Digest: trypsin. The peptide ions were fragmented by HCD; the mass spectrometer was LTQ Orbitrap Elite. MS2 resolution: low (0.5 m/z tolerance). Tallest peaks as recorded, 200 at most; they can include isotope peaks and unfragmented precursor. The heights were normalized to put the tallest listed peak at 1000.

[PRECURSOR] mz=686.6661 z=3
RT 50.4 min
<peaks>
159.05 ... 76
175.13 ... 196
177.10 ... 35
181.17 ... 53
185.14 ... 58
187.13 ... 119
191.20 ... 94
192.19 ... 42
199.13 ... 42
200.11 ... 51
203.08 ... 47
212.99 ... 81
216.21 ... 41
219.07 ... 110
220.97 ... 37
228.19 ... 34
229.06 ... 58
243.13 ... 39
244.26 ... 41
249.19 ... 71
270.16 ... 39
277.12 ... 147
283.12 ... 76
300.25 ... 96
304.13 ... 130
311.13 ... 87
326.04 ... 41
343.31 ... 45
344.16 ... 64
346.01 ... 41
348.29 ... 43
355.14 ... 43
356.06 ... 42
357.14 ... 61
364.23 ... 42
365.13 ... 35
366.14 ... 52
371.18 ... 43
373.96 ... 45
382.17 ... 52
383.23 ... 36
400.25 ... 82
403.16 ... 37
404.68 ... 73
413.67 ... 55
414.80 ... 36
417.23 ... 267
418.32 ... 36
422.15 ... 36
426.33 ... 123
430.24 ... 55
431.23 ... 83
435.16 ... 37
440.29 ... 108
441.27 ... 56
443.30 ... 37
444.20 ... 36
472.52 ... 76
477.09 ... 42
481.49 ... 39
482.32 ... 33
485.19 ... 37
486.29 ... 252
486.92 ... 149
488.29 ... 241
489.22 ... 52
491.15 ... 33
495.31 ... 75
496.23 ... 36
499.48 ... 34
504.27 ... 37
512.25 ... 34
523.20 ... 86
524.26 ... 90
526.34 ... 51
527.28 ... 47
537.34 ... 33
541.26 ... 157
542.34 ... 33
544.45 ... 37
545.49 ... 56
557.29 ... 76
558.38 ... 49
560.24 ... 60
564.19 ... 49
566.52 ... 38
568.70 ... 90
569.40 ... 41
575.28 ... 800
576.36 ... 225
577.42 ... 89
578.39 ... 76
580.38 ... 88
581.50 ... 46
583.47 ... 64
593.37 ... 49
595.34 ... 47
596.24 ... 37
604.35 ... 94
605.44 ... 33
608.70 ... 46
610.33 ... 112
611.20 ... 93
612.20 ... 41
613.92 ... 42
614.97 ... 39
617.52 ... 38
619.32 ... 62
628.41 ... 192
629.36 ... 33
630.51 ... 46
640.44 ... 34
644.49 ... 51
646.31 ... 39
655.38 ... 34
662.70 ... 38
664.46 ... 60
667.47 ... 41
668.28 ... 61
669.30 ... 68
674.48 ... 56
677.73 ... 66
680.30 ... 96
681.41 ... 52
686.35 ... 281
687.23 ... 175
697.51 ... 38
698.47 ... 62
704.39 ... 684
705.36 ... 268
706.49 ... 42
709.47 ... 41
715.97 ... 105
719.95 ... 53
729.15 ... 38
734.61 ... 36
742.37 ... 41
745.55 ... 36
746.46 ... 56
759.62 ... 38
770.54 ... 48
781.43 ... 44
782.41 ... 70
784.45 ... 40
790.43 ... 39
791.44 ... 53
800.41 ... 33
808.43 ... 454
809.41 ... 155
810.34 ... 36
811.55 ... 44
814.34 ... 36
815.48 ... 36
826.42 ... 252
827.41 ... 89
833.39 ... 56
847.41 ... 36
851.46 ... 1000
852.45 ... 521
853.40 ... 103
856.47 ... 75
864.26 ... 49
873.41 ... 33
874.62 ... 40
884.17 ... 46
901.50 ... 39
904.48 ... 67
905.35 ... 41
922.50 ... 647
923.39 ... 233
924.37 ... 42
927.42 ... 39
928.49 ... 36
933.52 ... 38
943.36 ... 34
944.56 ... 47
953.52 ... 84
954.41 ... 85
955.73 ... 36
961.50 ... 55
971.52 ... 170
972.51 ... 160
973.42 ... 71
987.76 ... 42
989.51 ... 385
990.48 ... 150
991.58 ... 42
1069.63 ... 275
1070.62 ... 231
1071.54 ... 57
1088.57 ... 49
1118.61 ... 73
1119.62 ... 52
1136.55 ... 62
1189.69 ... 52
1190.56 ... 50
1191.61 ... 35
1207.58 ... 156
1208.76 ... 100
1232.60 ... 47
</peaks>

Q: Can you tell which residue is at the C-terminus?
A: Arginine, written R.

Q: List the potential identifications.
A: PDLNTSPTYFAFESAIER, 0.99

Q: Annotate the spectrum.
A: 175.13 (y1), 304.13 (y2), 417.23 (y3), 488.29 (y4), 575.28 (y5), 704.39 (y6), 851.46 (y7), 426.33 (y7²⁺), 922.50 (y8), 1069.63 (y9), 1232.60 (y10), 715.97 (y12²⁺), 212.99 (b2), 440.29 (b4), 541.26 (b5), 628.41 (b6), 826.42 (b8), 989.51 (b9), 1136.55 (b10), 568.70 (b10²⁺), 1207.58 (b11), 604.35 (b11²⁺), 400.25 (y3-NH3), 523.20 (b5-H2O), 524.26 (b5-NH3), 610.33 (b6-H2O), 808.43 (b8-H2O), 971.52 (b9-H2O), 486.29 (b9-H2O²⁺), 185.14 (a2), 418.32 (y3 isotope), 489.22 (y4 isotope), 542.34 (b5 isotope), 576.36 (y5 isotope), 629.36 (b6 isotope), 705.36 (y6 isotope), 827.41 (b8 isotope), 852.45 (y7 isotope), 990.48 (b9 isotope), 1070.62 (y9 isotope), 1208.76 (b11 isotope)

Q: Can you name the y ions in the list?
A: y1, y2, y3, y4, y5, y6, y7, y8, y9, y10 and y12.

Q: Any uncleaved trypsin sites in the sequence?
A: Zero.